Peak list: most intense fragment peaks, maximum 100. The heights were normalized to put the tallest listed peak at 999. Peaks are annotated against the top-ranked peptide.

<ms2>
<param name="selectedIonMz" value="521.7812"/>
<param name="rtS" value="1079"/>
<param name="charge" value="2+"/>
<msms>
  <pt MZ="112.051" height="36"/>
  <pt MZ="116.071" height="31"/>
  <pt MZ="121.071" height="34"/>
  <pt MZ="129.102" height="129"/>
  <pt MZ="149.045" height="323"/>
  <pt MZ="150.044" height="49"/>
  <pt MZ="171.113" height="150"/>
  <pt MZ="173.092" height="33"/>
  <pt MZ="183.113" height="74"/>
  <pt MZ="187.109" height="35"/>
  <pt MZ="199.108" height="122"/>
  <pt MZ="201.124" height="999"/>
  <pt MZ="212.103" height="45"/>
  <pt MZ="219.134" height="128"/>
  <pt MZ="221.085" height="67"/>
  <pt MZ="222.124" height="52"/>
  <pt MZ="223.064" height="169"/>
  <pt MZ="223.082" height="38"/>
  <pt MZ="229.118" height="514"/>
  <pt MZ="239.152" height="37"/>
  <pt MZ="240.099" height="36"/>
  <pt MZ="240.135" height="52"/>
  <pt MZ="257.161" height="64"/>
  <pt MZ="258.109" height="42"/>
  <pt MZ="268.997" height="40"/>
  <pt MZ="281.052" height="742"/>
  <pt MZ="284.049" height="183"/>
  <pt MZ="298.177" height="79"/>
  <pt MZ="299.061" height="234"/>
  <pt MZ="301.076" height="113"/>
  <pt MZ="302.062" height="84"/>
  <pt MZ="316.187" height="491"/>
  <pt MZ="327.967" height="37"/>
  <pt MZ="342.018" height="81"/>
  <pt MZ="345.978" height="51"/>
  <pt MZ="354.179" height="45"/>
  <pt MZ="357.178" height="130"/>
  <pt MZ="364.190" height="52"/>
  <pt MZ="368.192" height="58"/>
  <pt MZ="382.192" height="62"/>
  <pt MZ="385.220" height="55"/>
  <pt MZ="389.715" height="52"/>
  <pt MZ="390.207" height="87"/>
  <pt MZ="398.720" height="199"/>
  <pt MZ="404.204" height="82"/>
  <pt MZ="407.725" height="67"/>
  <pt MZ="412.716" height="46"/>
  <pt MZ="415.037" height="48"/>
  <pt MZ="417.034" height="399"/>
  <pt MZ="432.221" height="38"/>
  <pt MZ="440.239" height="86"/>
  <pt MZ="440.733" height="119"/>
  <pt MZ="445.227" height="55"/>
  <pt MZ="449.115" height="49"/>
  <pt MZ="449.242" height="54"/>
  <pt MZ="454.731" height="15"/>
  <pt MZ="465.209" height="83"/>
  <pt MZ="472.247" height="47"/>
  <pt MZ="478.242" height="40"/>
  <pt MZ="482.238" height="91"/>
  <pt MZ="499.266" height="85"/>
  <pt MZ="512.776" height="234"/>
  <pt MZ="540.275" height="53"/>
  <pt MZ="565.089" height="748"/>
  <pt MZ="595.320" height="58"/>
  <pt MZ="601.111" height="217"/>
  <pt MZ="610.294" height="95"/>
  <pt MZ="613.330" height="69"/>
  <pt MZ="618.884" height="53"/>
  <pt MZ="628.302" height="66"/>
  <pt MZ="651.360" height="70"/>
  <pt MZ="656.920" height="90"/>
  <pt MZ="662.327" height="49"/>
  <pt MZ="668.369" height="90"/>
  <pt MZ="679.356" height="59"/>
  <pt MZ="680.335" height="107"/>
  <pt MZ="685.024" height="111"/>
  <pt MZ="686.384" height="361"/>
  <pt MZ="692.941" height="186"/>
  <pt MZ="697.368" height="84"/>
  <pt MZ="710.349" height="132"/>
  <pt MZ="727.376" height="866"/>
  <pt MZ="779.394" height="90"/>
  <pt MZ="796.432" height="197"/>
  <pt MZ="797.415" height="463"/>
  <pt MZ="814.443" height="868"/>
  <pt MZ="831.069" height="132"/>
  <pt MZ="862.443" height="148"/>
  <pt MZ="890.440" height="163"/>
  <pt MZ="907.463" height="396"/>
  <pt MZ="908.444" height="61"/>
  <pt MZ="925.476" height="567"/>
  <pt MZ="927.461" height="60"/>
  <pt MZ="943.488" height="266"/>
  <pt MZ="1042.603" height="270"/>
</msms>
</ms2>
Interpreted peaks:
y2 +TV: 219.134
y3 +P: 316.187
y6 +KQN: 686.384
y7 +Q: 814.443
y7^2: 407.725
y8 +E: 943.488
y8^2: 472.247
b2 +VE: 229.118
b3 +Q: 357.178
b5 +KQ: 613.330
b6 +N: 727.376
b6^2: 364.190
b7^2 +P: 412.716
b8 +T: 925.476
y3-H2O: 298.177
y5-H2O: 540.275
y6-H2O: 668.369
y7-H2O: 796.432
y7-NH3: 797.415
y7-H2O^2: 398.720
b5-H2O: 595.320
b6-NH3: 710.349
b7-NH3^2: 404.204
b8-H2O: 907.463
b8-NH3: 908.444
b8-NH3^2: 454.731
a2: 201.124
precursor-H2O^2: 512.776
PT-CO internal: 171.113
PT internal: 199.108
NP internal: 212.103
EQ-H2O internal: 240.099
QK internal: 257.161
EQ internal: 258.109
QKQ internal: 385.220
QKQN internal: 499.266
Possible peptides:
* VEQKQNPTV (0.99)
Modifications: none
Chemical formula: C44H75N13O16
Calculated monoisotopic mass: 1041.5455 Da
Mass error: +2.3 ppm
Share of listed intensity explained: 54%
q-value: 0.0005
Protein match: Inositol hexakisphosphate and diphosphoinositol-pentakisphosphate kinase 2 (PPIP5K2, O43314)
Protein positions: 1048-1056
Species: Homo sapiens
Measured neutral mass: 1041.548 Da

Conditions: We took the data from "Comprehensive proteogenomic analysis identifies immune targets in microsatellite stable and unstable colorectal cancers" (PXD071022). The biological material was derived from Homo sapiens. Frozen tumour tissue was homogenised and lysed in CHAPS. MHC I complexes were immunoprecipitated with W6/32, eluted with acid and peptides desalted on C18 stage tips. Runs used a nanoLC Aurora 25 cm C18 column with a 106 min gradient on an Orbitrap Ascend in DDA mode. Note that the peptides were measured with no protease digestion. Measurements were performed with Orbitrap Ascend as the instrument.